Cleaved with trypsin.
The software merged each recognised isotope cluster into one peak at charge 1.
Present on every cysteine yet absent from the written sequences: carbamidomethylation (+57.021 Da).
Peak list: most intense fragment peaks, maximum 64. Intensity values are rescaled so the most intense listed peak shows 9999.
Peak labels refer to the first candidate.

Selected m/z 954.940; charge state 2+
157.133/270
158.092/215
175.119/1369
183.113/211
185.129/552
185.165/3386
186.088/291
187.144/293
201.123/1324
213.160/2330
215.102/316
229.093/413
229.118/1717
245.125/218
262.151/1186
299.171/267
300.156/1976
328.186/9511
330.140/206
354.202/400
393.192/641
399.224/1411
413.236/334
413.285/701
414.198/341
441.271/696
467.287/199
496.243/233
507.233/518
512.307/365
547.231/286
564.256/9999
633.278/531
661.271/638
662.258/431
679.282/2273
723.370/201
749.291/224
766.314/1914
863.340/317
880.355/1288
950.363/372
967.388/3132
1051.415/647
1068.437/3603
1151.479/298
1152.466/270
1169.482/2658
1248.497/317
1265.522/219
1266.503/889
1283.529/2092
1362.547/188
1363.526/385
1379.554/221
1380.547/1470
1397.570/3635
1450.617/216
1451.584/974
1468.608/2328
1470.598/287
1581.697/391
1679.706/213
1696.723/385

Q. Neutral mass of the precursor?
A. Neutral mass = 2 × (m/z − 1.00728) = 1907.865 Da.

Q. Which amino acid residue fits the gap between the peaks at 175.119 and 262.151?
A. The interval measures 87.032 and matches serine (S), residue mass 87.032.

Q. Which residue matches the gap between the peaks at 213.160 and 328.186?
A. The separation is 115.026, consistent with aspartate (D) at residue mass 115.027.

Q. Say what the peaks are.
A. 175.119 (y1) | 262.151 (y2) | 393.192 (y3) | 507.233 (y4) | 564.256 (y5) | 679.282 (y6) | 766.314 (y7) | 880.355 (y8) | 967.388 (y9) | 1068.437 (y10) | 1169.482 (y11) | 1283.529 (y12) | 1397.570 (y13) | 1468.608 (y14) | 1581.697 (y15) | 1696.723 (y16) | 213.160 (b2) | 328.186 (b3) | 441.271 (b4) | 512.307 (b5) | 158.092 (y1-17) | 245.125 (y2-17) | 547.231 (y5-17) | 661.271 (y6-18) | 662.258 (y6-17) | 749.291 (y7-17) | 950.363 (y9-17) | 1051.415 (y10-17) | 1151.479 (y11-18) | 1152.466 (y11-17) | 1265.522 (y12-18) | 1266.503 (y12-17) | 1379.554 (y13-18) | 1380.547 (y13-17) | 1451.584 (y14-17) | 1679.706 (y16-17) | 723.370 (b7-17) | 185.165 (a2) | 157.133 (LA-28 internal) | 185.129 (LA internal) | 186.088 (AN internal) | 201.123 (DL-28 internal) | 215.102 (VD internal) | 229.093 (NN internal) | 229.118 (DL internal) | 299.171 (LAN internal) | 300.156 (DLA internal) | 330.140 (NNT internal) | 399.224 (VDLA internal) | 414.198 (DLAN internal)

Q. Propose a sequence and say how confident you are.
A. IVDLANNTTSNSN[Deamidated]GNMSR 0.99

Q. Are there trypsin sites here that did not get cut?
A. No, none.

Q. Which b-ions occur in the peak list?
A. b2, b3, b4 and b5.

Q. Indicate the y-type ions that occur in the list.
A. y1, y2, y3, y4, y5, y6, y7, y8, y9, y10, y11, y12, y13, y14, y15 and y16.

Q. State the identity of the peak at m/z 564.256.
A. The peak at m/z 564.256 comes from y5, that is, the last 5 residues (GNMSR), charge 1+.